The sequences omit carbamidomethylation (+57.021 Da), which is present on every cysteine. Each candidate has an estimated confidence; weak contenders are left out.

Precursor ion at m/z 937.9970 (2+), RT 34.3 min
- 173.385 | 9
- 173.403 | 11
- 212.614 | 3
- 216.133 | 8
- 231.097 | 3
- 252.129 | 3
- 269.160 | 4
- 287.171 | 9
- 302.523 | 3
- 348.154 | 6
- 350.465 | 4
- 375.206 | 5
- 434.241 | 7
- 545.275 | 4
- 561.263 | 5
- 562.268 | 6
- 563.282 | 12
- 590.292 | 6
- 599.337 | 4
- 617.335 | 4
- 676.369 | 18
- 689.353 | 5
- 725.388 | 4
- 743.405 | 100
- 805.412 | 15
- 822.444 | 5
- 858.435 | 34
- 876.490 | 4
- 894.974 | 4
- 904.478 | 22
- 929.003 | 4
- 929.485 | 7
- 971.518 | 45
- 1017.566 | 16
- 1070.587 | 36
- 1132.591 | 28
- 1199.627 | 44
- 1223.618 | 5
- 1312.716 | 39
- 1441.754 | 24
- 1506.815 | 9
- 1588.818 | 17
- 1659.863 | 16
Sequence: SKAFELEVLDPETAAVR
ID confidence: 0.99
Elemental formula: C83H135N21O28; Theoretical neutral mass: 1873.9785 Da; Precursor mass error: +0.5 ppm; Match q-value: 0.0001; Protein: Ribosome hibernation promoting factor (hpf, A0A0D8FUW9); Measured neutral mass: 1873.979 Da; Order not fixed by the main ion series: S1-K2, P11-R17
Labelled peaks: y7 = 743.405; y9 = 971.518; y11 = 1199.627; y12 = 1312.716; y10 = 1070.587; y8 = 858.435; b10 = 1132.591; y13 = 1441.754; b8 = 904.478; b6 = 676.369; y14 = 1588.818; b9 = 1017.566; y15 = 1659.863; b7 = 805.412; b5 = 563.282; b3 = 287.171; b2 = 216.133; b4 = 434.241; precursor-NH3++ = 929.485; AFE internal = 348.154; a8 = 876.490; b5-H2O = 545.275; y7-H2O = 725.388; precursor-H2O++ = 929.003; b3-H2O = 269.160; ET internal = 231.097

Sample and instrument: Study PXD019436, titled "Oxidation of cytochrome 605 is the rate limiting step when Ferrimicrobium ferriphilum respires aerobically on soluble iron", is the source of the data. Species: Ferrimicrobium acidiphilum DSM 19497. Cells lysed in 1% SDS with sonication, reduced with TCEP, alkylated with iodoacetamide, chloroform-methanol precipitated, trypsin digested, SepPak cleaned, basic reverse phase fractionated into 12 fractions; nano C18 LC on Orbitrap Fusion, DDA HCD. Experimental condition: run type: fraction series; strain: DSM 19497; material: cells; fraction: basic reverse phase fraction 08. The protease used was trypsin. Fragmentation was carried out by HCD, with Orbitrap Fusion as the instrument.